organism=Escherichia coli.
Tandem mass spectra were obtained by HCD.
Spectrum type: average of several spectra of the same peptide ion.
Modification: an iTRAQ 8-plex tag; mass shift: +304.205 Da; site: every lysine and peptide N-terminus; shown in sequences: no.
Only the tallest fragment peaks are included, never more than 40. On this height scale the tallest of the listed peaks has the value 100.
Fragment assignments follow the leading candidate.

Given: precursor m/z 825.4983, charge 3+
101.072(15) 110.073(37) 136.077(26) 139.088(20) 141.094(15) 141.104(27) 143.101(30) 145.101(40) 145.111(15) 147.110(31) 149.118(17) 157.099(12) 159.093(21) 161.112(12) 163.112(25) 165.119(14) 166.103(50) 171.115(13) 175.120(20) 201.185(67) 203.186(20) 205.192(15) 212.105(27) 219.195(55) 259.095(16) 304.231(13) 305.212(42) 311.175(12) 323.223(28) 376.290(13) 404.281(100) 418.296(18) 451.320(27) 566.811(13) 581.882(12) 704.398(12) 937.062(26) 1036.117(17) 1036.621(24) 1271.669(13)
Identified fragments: y1 +K 451.320 | y7(2+) 581.882 | y14(2+) 937.062 | y16(2+) +PT 1036.117 | b1 +V 404.281 | a1 376.290 | tag ion 305.212 | y16(2+) M+1 1036.621
Peptide call: VPTPNVSVVDLTVRLEK (90%)
Formula: C97[13C]14H192N28[15N]2O32
Calculated mass: 2473.4729 Da
Matched intensity: 26%
Organism: Escherichia coli
Residues whose order the peaks leave open: P2-T3, P4-D10, L11-E16